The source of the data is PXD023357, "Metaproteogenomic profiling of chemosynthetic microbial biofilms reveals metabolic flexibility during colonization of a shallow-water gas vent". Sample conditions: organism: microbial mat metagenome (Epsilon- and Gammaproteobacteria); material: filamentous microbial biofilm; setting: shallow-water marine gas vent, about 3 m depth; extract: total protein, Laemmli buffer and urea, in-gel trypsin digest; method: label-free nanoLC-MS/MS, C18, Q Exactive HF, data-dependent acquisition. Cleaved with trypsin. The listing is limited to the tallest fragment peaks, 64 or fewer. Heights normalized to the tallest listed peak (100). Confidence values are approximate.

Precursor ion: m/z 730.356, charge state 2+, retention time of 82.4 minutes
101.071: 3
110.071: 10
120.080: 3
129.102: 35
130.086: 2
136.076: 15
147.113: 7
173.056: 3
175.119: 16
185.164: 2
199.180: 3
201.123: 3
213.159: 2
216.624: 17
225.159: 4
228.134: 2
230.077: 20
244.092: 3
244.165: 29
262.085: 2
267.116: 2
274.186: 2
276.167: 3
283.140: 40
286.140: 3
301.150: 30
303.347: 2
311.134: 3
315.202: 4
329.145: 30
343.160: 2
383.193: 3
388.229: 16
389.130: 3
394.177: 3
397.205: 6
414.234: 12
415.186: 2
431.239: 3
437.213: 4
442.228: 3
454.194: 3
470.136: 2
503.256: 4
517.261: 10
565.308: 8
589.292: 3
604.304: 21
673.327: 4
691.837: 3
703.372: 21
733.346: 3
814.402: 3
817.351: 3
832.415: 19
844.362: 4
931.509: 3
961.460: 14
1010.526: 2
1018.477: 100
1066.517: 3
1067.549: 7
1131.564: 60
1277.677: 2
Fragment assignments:
y1 +R 175.119
y2 +V 274.186
y3 +N 388.229
y4 +D 503.256
y5 +T 604.304
y6 +V 703.372
y7 +E 832.415
y8 +E 961.460
y9 +G 1018.477
y10 +I 1131.564
b2 +GD 173.056
b3 +G 230.077
b4 +V 329.145
b5 +I 442.228
y7-H2O 814.402
b4-H2O 311.134
a4 301.150
a5 414.234
VI-CO internal 185.164
VT internal 201.123
VI internal 213.159
Best match: GDGVIGEEVTDNVR
Confidence: 99%
Other candidates: none in contention
Molecular formula: C59H98N18O25 | Monoisotopic mass: 1458.6951 Da | Intensity explained: 58% | Bonds covered: 12 of 13 | Neutral mass: 1458.697 Da | Order not fixed by the main ion series: G1-D2